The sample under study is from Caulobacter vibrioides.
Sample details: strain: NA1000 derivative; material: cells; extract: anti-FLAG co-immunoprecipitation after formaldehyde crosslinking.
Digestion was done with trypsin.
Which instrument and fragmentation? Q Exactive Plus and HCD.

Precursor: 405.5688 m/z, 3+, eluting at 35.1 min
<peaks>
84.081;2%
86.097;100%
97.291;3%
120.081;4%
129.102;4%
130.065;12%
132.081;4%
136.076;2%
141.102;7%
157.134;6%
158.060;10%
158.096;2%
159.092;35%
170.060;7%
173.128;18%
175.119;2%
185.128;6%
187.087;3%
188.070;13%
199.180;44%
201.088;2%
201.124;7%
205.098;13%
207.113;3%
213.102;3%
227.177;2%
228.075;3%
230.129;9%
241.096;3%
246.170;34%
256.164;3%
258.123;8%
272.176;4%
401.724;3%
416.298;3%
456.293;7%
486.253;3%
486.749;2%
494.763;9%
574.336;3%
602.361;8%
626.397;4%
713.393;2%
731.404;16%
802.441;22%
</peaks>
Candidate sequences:
- LIWAEADRLK [0.99]
Modifications: none | Chemical formula: C56H91N15O15 | Calculated mass: 1213.6819 Da | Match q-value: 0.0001 | From protein: Peptidase, M16 family (CCNA_03699, A0A0H3CC94) | Protein positions: 141-150 | Organism: Caulobacter vibrioides | Neutral mass: 1213.685 Da
Annotation:
416.298 y3
602.361 y5
731.404 y6
802.441 y7
401.724 y7²⁺
494.763 y8²⁺
227.177 b2
129.102 y1-H2O
713.393 y6-H2O
486.253 y8-NH3²⁺
199.180 a2
201.088 internal AE
230.129 internal WA-CO
258.123 internal WA
84.081 K-NH3 immonium
86.097 L/I immonium
159.092 W immonium